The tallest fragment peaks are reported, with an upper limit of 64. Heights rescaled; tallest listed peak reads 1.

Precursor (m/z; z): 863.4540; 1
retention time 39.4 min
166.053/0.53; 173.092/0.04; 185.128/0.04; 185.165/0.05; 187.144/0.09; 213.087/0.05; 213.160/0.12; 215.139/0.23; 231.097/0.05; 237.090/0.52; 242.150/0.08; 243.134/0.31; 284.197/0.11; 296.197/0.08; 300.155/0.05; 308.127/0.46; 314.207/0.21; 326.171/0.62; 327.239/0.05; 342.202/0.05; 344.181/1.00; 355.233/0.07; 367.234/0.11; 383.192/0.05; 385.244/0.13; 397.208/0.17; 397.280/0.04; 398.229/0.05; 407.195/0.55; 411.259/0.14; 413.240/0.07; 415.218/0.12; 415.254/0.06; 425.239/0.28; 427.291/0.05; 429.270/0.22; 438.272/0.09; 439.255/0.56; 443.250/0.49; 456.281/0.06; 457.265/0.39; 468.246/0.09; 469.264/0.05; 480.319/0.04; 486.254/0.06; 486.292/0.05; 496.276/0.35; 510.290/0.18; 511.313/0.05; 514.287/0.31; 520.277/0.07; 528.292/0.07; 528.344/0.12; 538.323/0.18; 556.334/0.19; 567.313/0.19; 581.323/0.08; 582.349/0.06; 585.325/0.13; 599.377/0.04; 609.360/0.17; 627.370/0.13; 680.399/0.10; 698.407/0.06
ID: IETIVAAM[+15.9949], 0.99
Modifications: oxidation on M8
Elemental formula: C37H66N8O13S
Calculated mass: 862.4470 Da
Precursor error: -0.3 ppm
Intensity explained: 65%
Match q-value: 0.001
Source protein: Guanine nucleotide-binding protein G(s) subunit alpha isoforms short (GNAS, P63092)
Residues: 103-110
Organism: Homo sapiens
Peak annotations: 344.181 b3; 439.255 b4-H2O; 407.195 y4; 166.053 y1; 237.090 y2; 443.250 internal ETIV; 308.127 y3; 457.265 b4; 243.134 b2; 215.139 a2; 429.270 a4; 314.207 internal TIV; 556.334 b5; 538.323 b5-H2O; 609.360 b6-H2O; 627.370 b6; 385.244 internal TIVA; 213.160 internal IV; 284.197 internal IVA; 680.399 b7-H2O; 296.197 internal TIV-H2O; 242.150 internal VAA; 355.233 internal IVAA; 520.277 y5; 698.407 b7; 456.281 y5-CH4SO; 231.097 internal ET; 213.087 internal ET-H2O; 185.165 internal IV-CO; 599.377 a6; 173.092 y2-CH4SO

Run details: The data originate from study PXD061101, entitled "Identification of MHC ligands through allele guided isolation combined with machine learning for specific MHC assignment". organism=Homo sapiens. W6/32 immunoprecipitation of MHC class I from CHAPS lysates, TFA elution, split onto C18 Sep-Pak with 5/20/35/50% ACN or sequential elution, C18 desalting; nanoLC (EASY-nLC 1200, C18-AQ, 44 min) on Orbitrap Exploris 480 / Q Exactive, DDA. Recorded for this sample: strain: LP-1; material: cell line MHC class I immunopeptides; extract: 35% acetonitrile C18 elution. Note that the peptides were measured with no protease digestion. Precursors were fragmented using HCD.